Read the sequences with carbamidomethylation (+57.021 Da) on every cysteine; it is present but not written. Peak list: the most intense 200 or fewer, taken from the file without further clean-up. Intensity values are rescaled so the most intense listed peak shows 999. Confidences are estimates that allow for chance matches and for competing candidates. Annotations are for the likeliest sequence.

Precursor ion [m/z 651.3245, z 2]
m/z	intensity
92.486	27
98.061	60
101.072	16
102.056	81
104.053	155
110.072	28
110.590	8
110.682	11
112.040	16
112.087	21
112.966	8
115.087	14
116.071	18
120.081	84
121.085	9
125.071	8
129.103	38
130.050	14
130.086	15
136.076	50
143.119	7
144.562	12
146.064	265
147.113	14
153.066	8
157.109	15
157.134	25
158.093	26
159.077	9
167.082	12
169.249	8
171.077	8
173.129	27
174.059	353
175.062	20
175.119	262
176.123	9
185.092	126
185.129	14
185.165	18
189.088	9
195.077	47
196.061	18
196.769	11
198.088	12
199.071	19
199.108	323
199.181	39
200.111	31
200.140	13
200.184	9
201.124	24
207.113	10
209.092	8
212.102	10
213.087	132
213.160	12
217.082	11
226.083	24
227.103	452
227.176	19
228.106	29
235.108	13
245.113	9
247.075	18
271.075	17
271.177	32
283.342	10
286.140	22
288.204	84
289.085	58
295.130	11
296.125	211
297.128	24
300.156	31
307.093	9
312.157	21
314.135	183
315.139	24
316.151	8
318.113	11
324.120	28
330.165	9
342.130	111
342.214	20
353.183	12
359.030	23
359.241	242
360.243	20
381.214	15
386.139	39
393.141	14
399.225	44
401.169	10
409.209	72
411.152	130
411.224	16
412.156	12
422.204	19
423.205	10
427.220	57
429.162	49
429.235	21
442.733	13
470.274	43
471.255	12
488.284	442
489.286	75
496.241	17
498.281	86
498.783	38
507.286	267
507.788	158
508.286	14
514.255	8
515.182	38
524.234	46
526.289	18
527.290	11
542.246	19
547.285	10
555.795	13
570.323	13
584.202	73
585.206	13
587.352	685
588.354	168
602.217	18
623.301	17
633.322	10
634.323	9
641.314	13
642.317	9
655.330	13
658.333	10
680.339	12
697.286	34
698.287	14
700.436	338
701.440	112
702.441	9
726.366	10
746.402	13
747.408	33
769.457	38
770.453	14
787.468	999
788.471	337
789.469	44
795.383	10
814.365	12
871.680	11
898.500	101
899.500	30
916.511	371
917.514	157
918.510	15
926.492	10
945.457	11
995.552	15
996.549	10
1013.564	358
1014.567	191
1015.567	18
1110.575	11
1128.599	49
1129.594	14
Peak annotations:
175.12 y(1) +R
288.20 y(2) +L
359.24 y(3) +A
488.28 y(4) +E
587.35 y(5) +V
700.44 y(6) +L
787.47 y(7) +S
916.51 y(8) +E
1013.56 y(9) +P
507.29 y(9) 2+
1128.60 y(10) +D
174.06 b(1) +(ac)-M
289.09 b(2) +D
386.14 b(3) +P
515.18 b(4) +E
602.22 b(5) +S
814.37 b(7) +LV
157.11 y(1)-H2O
158.09 y(1)-NH3
271.18 y(2)-NH3
342.21 y(3)-NH3
470.27 y(4)-H2O
471.26 y(4)-NH3
570.32 y(5)-NH3
769.46 y(7)-H2O
898.50 y(8)-H2O
995.55 y(9)-H2O
498.28 y(9)-H2O 2+
1110.58 y(10)-H2O
555.80 y(10)-H2O 2+
271.08 b(2)-H2O
584.20 b(5)-H2O
697.29 b(6)-H2O
146.06 a(1)
157.13 AL-CO internal
173.13 SL-CO internal
185.09 DP-CO internal
185.13 AL internal
185.17 LV-CO internal
189.09 ES-CO internal
199.07 ES-H2O internal
199.11 PE-CO internal
201.12 SL internal
209.09 PE-H2O internal
213.09 DP internal
213.16 LV internal
217.08 ES internal
227.10 PE internal
296.13 PES-H2O internal
300.16 VEA internal
312.16 ESL-H2O internal
314.14 PES internal
324.12 DPE-H2O internal
330.17 ESL internal
342.13 DPE internal
427.22 PESL internal
429.16 DPES internal
429.24 ESLV internal
526.29 PESLV internal
655.33 PESLVE internal
102.06 imm E
104.05 imm M
112.09 imm R-NH3
175.06 b(1) iso1
176.12 y(1) iso1
200.11 PE-CO internal iso1
228.11 PE internal iso1
297.13 PES-H2O internal iso1
315.14 PES internal iso1
360.24 y(3) iso1
489.29 y(4) iso1
498.78 y(9)-H2O 2+ iso1
507.79 y(9) 2+ iso1
508.29 y(9) 2+ iso2
527.29 PESLV internal iso1
585.21 b(5)-H2O iso1
588.35 y(5) iso1
698.29 b(6)-H2O iso1
701.44 y(6) iso1
702.44 y(6) iso2
788.47 y(7) iso1
789.47 y(7) iso2
899.50 y(8)-H2O iso1
917.51 y(8) iso1
918.51 y(8) iso2
996.55 y(9)-H2O iso1
1014.57 y(9) iso1
1015.57 y(9) iso2
1129.59 y(10) iso1
Rank 1: (ac)-MDPESLVEALR
P(correct): 0.99
Precursor mass error: +0.9 ppm
Bond coverage: 10 of 10
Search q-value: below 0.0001
From protein: Importin 7 (ipo7, A0A8C4EP22)
Residues: 1-11
Species: Dicentrarchus labrax
Order not shown by the fragments: none

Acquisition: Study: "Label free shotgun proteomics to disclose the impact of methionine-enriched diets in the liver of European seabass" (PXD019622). The sample material stems from Dicentrarchus labrax. Experimental condition: material: liver; time: 85 days of feeding. Digestion was done with trypsin. The measurements were made on Q Exactive.